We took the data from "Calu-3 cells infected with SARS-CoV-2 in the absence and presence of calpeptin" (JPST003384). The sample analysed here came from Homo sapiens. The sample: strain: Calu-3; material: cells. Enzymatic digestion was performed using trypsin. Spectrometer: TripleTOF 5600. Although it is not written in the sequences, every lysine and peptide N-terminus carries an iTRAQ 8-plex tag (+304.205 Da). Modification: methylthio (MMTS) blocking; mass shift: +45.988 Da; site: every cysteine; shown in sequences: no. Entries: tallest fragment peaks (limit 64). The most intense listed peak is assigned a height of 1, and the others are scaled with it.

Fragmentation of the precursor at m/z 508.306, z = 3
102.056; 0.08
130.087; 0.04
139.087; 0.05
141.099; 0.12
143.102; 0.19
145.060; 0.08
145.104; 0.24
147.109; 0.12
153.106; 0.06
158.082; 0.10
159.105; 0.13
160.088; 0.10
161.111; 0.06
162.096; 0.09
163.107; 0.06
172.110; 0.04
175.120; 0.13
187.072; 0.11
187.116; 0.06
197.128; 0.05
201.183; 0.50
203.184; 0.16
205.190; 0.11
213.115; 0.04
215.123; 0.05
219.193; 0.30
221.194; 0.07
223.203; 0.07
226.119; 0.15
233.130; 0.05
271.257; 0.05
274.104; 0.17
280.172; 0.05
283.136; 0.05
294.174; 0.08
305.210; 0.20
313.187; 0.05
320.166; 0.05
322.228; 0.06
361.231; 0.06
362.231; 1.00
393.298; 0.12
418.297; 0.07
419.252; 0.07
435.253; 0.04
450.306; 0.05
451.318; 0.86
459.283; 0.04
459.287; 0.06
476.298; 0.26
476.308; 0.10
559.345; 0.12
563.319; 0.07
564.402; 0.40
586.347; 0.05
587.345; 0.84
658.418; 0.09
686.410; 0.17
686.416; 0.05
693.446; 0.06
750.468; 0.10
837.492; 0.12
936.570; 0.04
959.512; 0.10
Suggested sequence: GPQVSGELK [very high, 99%]
Molecular formula: C53[13C]14H115N17[15N]2O20; Explained intensity: 49%; Bond coverage: 8 of 8; Neutral mass: 1521.896 Da
Ion assignments:
102.056	immonium E
145.060	internal SG
187.072	internal GE
226.119	internal PQ
274.104	internal SGE
362.231	b1+
419.252	y5++
451.318	y1+
459.287	b2+
559.345	a3+
564.402	y2+
587.345	b3+
658.418	a4+
686.416	b4+
693.446	y3+
750.468	y4+
837.492	y5+
936.570	y6+
959.512	b7+